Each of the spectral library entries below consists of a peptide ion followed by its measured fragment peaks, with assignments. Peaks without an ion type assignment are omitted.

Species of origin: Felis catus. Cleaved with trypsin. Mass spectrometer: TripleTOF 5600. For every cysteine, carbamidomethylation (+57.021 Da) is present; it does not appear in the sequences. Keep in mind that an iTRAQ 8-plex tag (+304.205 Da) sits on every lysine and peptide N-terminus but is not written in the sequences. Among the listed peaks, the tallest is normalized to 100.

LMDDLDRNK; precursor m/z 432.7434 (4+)
mass=104.05;height=26 "Imm-M"
mass=305.21;height=100 "whole tag"
mass=390.30;height=21 "a1"
mass=418.29;height=89 "b1"
mass=451.32;height=14 "y1"
mass=721.46;height=11 "y3"
mass=836.49;height=8 "y4"
mass=949.56;height=16 "y5"
mass=1064.59;height=16 "y6"
mass=1179.64;height=24 "y7"
mass=1310.67;height=10 "y8"
Certainty: 0.99

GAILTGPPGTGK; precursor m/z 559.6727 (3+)
mass=305.21;height=30 "whole tag"
mass=362.23;height=34 "b1"
mass=405.27;height=30 "a2"
mass=433.27;height=100 "b2"
mass=451.31;height=67 "y1"
mass=546.36;height=73 "b3"
mass=666.40;height=35 "y4"
mass=742.47;height=20 "b5-H2O"
mass=763.46;height=38 "y5"
mass=799.49;height=17 "b6-H2O"
mass=817.51;height=36 "b6"
mass=860.51;height=31 "y6"
Certainty: 0.99